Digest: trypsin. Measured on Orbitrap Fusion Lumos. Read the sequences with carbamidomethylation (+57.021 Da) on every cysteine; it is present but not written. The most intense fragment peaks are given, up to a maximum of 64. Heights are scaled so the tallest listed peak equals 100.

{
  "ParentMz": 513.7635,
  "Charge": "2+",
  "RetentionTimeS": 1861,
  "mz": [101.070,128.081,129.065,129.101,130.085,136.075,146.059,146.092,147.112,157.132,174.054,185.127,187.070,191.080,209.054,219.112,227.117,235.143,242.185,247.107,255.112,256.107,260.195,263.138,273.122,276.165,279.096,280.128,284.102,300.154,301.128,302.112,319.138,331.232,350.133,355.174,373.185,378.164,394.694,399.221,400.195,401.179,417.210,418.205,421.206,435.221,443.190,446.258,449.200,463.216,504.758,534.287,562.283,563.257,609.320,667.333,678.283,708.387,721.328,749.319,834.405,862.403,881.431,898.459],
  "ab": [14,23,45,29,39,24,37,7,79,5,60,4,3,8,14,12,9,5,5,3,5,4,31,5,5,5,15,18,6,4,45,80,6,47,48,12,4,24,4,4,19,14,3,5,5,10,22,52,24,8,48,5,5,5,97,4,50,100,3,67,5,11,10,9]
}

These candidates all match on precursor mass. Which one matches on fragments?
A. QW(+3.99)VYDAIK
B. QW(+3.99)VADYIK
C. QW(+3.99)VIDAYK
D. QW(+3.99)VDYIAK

Answer: A
For the b and y ions, the match counts are 9 for A, 7 for B, 6 for C and 7 for D.

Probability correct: 0.90
Annotation: a1 (101.070), y1-H2O (129.101), y1-NH3 (130.085), imm(Y) (136.075), y1 (147.112), internal AI-CO (157.132), internal AI (185.127), internal DA (187.070), internal VY-CO (235.143), y2-H2O (242.185), y2 (260.195), internal VY (263.138), internal YD (279.096), internal DAI (300.154), b2-H2O (301.128), b2-NH3 (302.112), b2 (319.138), y3 (331.232), internal YDA (350.133), internal VYD (378.164), b3-H2O (400.195), b3-NH3 (401.179), b3 (418.205), y4 (446.258), internal VYDA (449.200), internal YDAI (463.216), p-H2O 2+ (504.758), b4-H2O (563.257), y5 (609.320), b5-H2O (678.283), y6 (708.387), b6-H2O (749.319), b7-H2O (862.403), y7-NH3 (881.431), y7 (898.459)